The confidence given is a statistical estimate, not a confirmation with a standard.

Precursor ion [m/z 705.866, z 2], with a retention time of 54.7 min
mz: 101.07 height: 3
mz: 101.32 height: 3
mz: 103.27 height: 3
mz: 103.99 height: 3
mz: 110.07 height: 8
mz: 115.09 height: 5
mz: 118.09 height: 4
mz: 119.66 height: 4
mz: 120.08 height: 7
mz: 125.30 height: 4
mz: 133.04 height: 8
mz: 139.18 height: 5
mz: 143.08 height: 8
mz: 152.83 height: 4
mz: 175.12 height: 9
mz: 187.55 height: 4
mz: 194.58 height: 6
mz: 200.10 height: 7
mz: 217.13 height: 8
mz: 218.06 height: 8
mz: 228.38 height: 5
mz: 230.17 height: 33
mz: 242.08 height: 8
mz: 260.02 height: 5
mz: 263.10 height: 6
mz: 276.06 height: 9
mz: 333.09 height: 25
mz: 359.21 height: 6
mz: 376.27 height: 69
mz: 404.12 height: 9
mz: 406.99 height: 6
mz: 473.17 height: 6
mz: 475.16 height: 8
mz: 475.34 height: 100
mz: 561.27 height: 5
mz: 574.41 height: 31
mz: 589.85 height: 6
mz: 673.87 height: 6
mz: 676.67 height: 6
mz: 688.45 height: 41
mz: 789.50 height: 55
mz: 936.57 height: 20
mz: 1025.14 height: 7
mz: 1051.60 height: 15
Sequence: AAGC(cam)DFTNVVK(tmt)
Probability correct: 99%
Could also be: n/a
PTMs: carbamidomethylation on C4 and a TMT 6/10/11-plex tag on K11
Monoisotopic mass: 1409.7176 Da
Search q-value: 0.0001
From protein: 2-iminobutanoate/2-iminopropanoate deaminase (A0ABI7YKF6)
Peak identities: 115.09 a2+, 120.08 Imm-F, 133.04 Imm-C(cam), 143.08 b2+, 200.10 b3+, 218.06 internal GC(cam), 230.17 whole tag, 263.10 internal DF, 276.06 internal C(cam)D, 333.09 internal GC(cam)D, 376.27 y1+, 404.12 internal AGC(cam)D, 475.16 b5+, 475.34 y2+, 574.41 y3+, 688.45 y4+, 789.50 y5+, 936.57 y6+, 1051.60 y7+

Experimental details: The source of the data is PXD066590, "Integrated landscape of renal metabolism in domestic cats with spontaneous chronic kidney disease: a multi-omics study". Sample origin: Felis catus. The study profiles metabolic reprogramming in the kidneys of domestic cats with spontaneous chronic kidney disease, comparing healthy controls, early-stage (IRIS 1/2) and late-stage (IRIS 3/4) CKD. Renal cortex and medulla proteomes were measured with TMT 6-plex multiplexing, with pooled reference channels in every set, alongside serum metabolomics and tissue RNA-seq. Recorded for this sample: material: kidney cortex. The protease used was trypsin. Data acquired on Orbitrap Fusion Lumos.